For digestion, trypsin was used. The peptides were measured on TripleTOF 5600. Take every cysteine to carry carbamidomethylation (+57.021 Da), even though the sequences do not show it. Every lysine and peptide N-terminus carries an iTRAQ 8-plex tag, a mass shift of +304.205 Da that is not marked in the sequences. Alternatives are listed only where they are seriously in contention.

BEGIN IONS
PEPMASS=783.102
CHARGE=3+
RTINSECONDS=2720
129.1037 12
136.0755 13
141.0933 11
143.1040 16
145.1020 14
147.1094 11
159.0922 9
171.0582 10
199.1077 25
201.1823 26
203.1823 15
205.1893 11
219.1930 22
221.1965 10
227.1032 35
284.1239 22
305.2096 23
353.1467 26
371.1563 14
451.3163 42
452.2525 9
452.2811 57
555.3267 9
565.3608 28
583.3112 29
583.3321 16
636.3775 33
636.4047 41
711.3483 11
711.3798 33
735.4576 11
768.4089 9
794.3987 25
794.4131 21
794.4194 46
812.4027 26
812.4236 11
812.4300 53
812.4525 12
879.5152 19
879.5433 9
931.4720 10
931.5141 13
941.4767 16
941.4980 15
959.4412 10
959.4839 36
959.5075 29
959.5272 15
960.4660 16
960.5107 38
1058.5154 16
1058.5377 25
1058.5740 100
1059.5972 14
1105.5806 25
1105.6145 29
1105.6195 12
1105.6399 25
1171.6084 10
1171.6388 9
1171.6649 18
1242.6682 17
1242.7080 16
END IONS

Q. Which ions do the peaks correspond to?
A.
451.3163	y1
565.3608	y2
636.4047	y3
735.4576	y4
879.5152	y6
1105.6145	y8
452.2811	b1
583.3112	b2
711.3798	b3
812.4300	b4
959.5075	b5
1058.5740	b6
1171.6388	b7
1242.6682	b8
636.3775	y10-H2O 2+
794.4194	b4-H2O
941.4767	b5-H2O
555.3267	a2
199.1077	int PE-CO
227.1032	int PE
284.1239	int PEG
371.1563	int PEGS
305.2096	tag ion

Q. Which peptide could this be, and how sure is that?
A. {"FMQTFVLAPEGSVANK": "very high"}

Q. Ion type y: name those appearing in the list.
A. y1, y2, y3, y4, y6 and y8.

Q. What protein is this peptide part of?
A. G3BP stress granule assembly factor 1 (G3BP1, A0ABI7ZPH9), residues 118 to 133.